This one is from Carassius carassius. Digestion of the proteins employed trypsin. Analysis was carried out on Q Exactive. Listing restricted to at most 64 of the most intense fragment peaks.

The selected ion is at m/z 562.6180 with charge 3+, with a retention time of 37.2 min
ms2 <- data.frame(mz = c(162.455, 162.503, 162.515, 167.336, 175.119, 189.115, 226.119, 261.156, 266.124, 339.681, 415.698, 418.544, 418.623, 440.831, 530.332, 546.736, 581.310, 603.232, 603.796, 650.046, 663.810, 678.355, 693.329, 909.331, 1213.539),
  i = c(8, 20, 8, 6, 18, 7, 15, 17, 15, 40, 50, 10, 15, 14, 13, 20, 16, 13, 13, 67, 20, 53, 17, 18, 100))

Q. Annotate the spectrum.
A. 261.156 y2 +NK | 530.332 y5 +GLV | 266.124 b2 +HQ | 693.329 b6 | 415.698 b7^2 +H | 1213.539 b10 +YYG | 663.810 b11^2 +L

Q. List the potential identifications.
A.
* HQAQIDHYYGLVNK	99%

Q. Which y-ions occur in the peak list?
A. y2 and y5.

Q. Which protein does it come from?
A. Reticulon (LOC113050947, A0A6P6KD76, Carassius auratus), residues 290 to 303; the same sequence is also encoded elsewhere (other genes: 2).

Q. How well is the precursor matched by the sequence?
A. The theoretical m/z is 562.6180, which gives an error of 0.0 ppm.